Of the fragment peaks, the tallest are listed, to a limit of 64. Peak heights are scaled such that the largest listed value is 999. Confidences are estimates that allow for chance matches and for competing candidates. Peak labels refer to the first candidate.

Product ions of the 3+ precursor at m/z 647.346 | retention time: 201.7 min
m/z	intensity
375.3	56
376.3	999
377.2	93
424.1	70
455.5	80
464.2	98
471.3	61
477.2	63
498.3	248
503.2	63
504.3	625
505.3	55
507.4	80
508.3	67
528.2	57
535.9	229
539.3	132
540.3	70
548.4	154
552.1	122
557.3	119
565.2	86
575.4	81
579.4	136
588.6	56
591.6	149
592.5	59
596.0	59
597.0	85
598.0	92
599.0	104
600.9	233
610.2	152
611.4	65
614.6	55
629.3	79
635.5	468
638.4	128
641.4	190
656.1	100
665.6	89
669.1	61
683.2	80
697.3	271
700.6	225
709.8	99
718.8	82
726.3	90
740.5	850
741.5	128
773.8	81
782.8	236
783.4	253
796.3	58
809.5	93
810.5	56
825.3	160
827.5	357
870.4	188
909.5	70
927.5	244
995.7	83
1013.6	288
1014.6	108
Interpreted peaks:
  376.3 y1
  740.5 b5
  504.3 y2
  827.5 b6
  1013.6 b7
  783.4 y5
  498.3 b7-H2O²⁺
  927.5 y7
  600.9 y9²⁺
  535.9 b8²⁺
  870.4 y6
  579.4 b9²⁺
  741.5 b5 iso1
  557.3 y8²⁺ or y3-H2O
  1014.6 b7 iso1
  599.0 b10-H2O²⁺
  464.2 y7²⁺
  377.2 y1 iso1
  809.5 b6-H2O
  718.8 b12²⁺
  575.4 y3
  683.2 b11²⁺
  507.4 b7²⁺
  909.5 y7-H2O
  471.3 b2
  528.2 b3
  505.3 y2 iso1
Proposed peptides:
1. (+229.16)-LQGIVSWGSGC(+47.98)AQK(+229.16) 0.90
PTMs: a TMT 6/10/11-plex tag on the N-terminus, trioxidation on C11 and a TMT 6/10/11-plex tag on K14
Elemental formula: C78[13C]8H140N20[15N]2O26S
Calculated monoisotopic mass: 1939.0239 Da
Matched intensity: 59%
Protein: Serine protease 1 (PRSS1, P00760)
Position in protein: 210-223
Species: Bos taurus
Observed mass: 1939.016 Da
Order taken from the database: L1-Q2, I4-V5, G10-C11

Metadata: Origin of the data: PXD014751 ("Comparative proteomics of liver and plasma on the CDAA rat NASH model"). Source species: Rattus norvegicus. Digestion of the proteins employed trypsin. Mass spectrometer Orbitrap Fusion Lumos, fragmentation CID. MS2 resolution: low (0.5 m/z tolerance).